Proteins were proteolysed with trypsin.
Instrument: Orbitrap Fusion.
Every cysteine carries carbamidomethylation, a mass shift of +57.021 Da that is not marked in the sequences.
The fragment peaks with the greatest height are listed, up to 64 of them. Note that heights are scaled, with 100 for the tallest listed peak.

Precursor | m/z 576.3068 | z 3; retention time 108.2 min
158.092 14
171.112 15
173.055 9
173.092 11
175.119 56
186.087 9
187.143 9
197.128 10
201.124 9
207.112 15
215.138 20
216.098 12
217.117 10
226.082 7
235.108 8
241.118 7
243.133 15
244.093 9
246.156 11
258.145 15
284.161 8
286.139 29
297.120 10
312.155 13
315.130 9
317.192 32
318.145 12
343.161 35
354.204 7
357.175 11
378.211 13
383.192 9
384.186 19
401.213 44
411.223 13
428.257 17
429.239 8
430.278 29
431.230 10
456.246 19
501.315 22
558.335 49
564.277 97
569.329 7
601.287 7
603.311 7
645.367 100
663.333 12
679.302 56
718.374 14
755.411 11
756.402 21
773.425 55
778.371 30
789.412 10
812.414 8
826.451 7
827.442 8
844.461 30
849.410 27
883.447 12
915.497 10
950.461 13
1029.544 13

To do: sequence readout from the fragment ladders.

Precursor: m/z 576.3068; charge: 3+; neutral mass: 1725.899 Da.

Start at 19.018 (water plus a proton) and follow the y series from the C-terminus:
y1 175.119: +156.101 = R
y2 246.156: +71.037 = A
y3 317.192: +71.036 = A
y4 430.278: +113.086 = L/I
y5 501.315: +71.037 = A
y6 558.335: +57.020 = G
y7 645.367: +87.032 = S
y8 773.425: +128.058 = Q
y9 844.461: +71.036 = A
y10 915.497: +71.036 = A
y11 1029.544: +114.047 = N
From the end of the y ladder to the whole peptide (MH+): 697.36 = residues not identified by this step

Start at 1.007 (a proton) and follow the b series from the N-terminus:
b2 173.055: +172.048 = possibly D + G
b3 286.139: +113.084 = L/I
b4 343.161: +57.022 = G
b5 456.246: +113.085 = L/I
b6 569.329: +113.083 = L/I
b8 812.414: +243.085 = possibly D + Q, or E + N, or G + W
b9 883.447: +71.033 = A

Given the precursor mass, the b ion at 569.329 and the y ion at 1029.544 break bonds that are 129.04 apart: E

Result: <gap 172.048>LGLLENAAQSGALAAR, incomplete where a mass is shown. L = Leu or Ile.

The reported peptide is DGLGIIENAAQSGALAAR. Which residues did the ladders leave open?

DG accounts for the 172.048 gap (calc. 172.048).
The peptide's calculated mass is 1725.901 Da.

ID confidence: 99%
Peak labels: y7 = 645.367 | y1 = 175.119 | y8 = 773.425 | y6 = 558.335 | b4 = 343.161 | y3 = 317.192 | y9 = 844.461 | b3 = 286.139 | y4 = 430.278 | y5 = 501.315 | y8-NH3 = 756.402 | internal IE-CO = 215.138 | b5 = 456.246 | internal IE = 243.133 | internal GL = 171.112 | a3 = 258.145 | y1-NH3 = 158.092 | y8-H2O^2 = 378.211 | y11 = 1029.544 | internal QS = 216.098 | b9 = 883.447 | y2 = 246.156 | y8-H2O = 755.411 | internal IEN = 357.175 | y10 = 915.497 | internal ENA-H2O = 297.120 | internal ENA = 315.130 | internal EN = 244.093 | b2 = 173.055 | internal NA = 186.087 | b8 = 812.414 | y9-NH3 = 827.442 | b6 = 569.329 | internal EN-H2O = 226.082 | y9-H2O = 826.451
Probable co-eluting peptide: FSTLVDITAVDYPER, charge 3, m/z 575.96; its peaks: b2 = 235.108 | y3 = 401.213 | y4 = 564.277 | b6 = 663.333 | y5 = 679.302 | y6 = 778.371 | y7 = 849.410 | y8 = 950.461